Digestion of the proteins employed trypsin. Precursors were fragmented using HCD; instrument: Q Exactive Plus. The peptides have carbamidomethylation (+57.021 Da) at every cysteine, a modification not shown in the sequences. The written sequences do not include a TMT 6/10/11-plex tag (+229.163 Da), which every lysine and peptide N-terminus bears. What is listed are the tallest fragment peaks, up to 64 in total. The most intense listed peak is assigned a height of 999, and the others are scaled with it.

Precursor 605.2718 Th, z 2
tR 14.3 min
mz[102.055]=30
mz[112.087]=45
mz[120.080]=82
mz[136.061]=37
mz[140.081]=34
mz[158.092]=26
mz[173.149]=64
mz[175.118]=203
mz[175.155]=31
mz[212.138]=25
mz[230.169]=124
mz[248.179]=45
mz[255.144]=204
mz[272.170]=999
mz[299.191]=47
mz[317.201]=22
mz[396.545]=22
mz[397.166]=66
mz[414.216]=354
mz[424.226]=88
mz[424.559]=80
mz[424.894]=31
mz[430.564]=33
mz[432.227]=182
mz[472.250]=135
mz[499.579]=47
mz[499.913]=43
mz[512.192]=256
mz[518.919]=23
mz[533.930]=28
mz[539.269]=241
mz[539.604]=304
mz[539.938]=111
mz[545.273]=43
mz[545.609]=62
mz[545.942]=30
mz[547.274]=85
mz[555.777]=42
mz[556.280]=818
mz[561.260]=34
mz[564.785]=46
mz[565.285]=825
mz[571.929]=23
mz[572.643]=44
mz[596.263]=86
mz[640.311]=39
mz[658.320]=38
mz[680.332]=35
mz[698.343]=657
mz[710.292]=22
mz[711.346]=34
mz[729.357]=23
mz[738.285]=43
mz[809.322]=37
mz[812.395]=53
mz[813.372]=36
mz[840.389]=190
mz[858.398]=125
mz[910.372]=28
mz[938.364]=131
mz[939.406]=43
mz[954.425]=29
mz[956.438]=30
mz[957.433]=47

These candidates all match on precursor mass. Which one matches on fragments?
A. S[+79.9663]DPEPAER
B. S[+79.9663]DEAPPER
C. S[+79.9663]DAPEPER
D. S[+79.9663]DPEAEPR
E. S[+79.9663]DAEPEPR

Best fit: D
Compare the matched b and y ions: 7 for A, 6 for B, 6 for C, 10 for D and 8 for E.

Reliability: 0.99
Marked peaks: E immonium (102.055) | R-NH3 immonium (112.087) | y1-NH3 (158.092) | y1 (175.118) | whole tag (230.169) | y2-NH3 (255.144) | y2 (272.170) | b1 (397.166) | b2-H3PO4 (414.216) | y4 (472.250) | b2 (512.192) | parent-H3PO4++ (556.280) | parent-H2O++ (596.263) | b4-H3PO4 (640.311) | y6-H2O (680.332) | y6 (698.343) | a4 (710.292) | b5-H3PO4 (711.346) | b4 (738.285) | b5 (809.322) | y7 (813.372) | b6-H3PO4 (840.389) | a6 (910.372) | b6 (938.364)